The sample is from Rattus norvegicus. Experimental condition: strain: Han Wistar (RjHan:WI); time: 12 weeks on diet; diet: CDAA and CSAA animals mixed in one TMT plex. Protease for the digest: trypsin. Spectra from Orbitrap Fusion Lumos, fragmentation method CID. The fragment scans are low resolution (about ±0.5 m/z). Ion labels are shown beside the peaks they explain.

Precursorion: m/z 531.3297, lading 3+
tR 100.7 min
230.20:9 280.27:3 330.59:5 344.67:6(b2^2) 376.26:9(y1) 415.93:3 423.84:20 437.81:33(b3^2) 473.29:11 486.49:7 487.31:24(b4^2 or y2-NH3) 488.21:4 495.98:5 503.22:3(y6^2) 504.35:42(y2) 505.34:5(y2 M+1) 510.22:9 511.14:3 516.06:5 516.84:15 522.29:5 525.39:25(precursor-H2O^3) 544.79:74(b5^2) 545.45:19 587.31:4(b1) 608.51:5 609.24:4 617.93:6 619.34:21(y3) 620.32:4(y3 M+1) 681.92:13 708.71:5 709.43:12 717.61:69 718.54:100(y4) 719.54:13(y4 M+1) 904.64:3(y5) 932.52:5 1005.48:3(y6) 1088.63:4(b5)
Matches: {"[TMT6plex]-K[TMT6plex]TWVDQK[TMT6plex]": 0.99}
Mods: a TMT 6/10/11-plex tag on the N-terminus, a TMT 6/10/11-plex tag on K1 and a TMT 6/10/11-plex tag on K7; Precursor mass error: -1.8 ppm; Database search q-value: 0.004; Species: Rattus norvegicus; Peptide ends: one end was not made by the enzyme; Residues the ladder does not order: none